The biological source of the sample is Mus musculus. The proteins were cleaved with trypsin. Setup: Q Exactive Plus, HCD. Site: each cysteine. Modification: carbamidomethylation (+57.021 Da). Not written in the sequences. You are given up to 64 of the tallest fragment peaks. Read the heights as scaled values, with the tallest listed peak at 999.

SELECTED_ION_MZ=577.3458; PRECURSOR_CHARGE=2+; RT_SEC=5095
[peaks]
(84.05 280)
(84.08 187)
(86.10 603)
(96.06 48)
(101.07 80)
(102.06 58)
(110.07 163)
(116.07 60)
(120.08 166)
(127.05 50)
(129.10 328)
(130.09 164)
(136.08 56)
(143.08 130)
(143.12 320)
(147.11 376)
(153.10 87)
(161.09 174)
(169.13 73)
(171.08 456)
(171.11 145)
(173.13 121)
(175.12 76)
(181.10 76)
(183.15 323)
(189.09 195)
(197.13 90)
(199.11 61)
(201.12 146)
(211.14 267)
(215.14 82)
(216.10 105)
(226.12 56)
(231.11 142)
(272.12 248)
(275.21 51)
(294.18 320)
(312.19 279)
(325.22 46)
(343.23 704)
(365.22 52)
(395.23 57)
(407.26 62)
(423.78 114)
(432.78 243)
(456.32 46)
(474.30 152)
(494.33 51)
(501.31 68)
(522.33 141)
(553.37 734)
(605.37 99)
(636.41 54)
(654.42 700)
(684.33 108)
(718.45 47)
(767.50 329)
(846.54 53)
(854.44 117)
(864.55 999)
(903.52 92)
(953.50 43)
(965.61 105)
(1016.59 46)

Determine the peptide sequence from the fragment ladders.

Taking the precursor at m/z 577.3458 with its charge of 2+, we get a neutral mass of 1152.677 Da.

y ladder as read from the C-terminus, with water plus a proton (19.018) as the base:
y1 147.11: +128.09 = K
y3 343.23: +196.12 = possibly P + V
y4 456.32: +113.09 = L/I
y5 553.37: +97.05 = P
y6 654.42: +101.05 = T
y7 767.50: +113.08 = L/I
y8 864.55: +97.05 = P
y9 965.61: +101.06 = T
Delta (MH+ - last y): 188.07 = possibly G + M, or S + T

Putting the steps together: {188.07}TPLTPL{196.12}K. This is not a full sequence. L = Leu or Ile.

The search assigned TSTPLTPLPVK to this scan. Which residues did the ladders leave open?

188.07 = TS (calculated 188.080)
196.12 = PV (calculated 196.121)
The peptide's calculated mass is 1152.675 Da.

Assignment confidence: 99%
Labelled peaks:
m/z 84.08: immonium K-NH3
m/z 86.10: immonium L/I
m/z 129.10: y1-H2O+
m/z 130.09: y1-NH3+
m/z 147.11: y1+
m/z 161.09: a2+
m/z 169.13: int(PV-CO)
m/z 171.08: b2-H2O+
m/z 171.11: int(TP-CO)
m/z 181.10: int(TP-H2O)
m/z 183.15: int(PL-CO)
m/z 189.09: b2+
m/z 197.13: int(PV)
m/z 199.11: int(TP)
m/z 211.14: int(PL)
m/z 215.14: int(LT)
m/z 272.12: b3-H2O+
m/z 294.18: int(TPL-H2O)
m/z 312.19: int(TPL)
m/z 325.22: y3-H2O+
m/z 343.23: y3+
m/z 407.26: int(PLPV)
m/z 423.78: y8-H2O++
m/z 432.78: y8++
m/z 456.32: y4+
m/z 474.30: y9-H2O++
m/z 522.33: int(PLTPL)
m/z 553.37: y5+
m/z 636.41: y6-H2O+
m/z 654.42: y6+
m/z 767.50: y7+
m/z 846.54: y8-H2O+
m/z 864.55: y8+
m/z 965.61: y9+